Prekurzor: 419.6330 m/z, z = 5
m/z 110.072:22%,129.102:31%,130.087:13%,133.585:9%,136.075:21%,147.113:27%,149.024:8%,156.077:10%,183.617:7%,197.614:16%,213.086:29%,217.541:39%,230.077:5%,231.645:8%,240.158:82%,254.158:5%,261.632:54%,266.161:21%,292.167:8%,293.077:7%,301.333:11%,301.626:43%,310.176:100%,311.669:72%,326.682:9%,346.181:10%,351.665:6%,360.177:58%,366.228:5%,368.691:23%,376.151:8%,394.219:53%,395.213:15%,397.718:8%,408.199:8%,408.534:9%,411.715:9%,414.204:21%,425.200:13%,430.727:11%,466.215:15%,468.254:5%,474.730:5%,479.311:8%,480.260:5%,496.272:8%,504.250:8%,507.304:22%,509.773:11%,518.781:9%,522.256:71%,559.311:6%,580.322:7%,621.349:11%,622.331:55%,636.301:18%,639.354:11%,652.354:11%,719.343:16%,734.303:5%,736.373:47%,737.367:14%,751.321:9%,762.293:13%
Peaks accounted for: 156.077 [y1] | 652.354 [y6] | 326.682 [y6^2+] | 395.213 [y7^2+] | 430.727 [y8^2+] | 480.260 [y9^2+] | 580.322 [y11^2+] | 411.715 [b7^2+] | 468.254 [b8^2+] | 518.781 [b9^2+] | 509.773 [b9-H2O^2+] | 559.311 [b10-H2O^2+] | 110.072 [Imm-H]
Assignment: IERQGTHITVVAHSRPVGH
P(correct): 85%
Runners-up: something else (confidence 15%)
Mods: none
Molecular formula: C90H148N32O26
Calculated mass: 2093.1243 Da
Share of listed intensity explained: 10%
Backbone bonds with an ion: 8 of 18
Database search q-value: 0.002
Source protein: Pyruvate dehydrogenase E1 component subunit beta, mitochondrial (Pdhb, Q9D051)
Residues: 230-248
Species: Mus musculus
Observed mass: 2093.129 Da
Cleavage: one end was not made by the enzyme
Order not shown by the fragments: I1-H7, S14-G18

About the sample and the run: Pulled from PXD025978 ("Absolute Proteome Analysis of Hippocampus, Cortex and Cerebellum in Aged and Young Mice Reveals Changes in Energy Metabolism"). organism=Mus musculus. The digestion used trypsin. These are HCD spectra acquired on Q Exactive HF.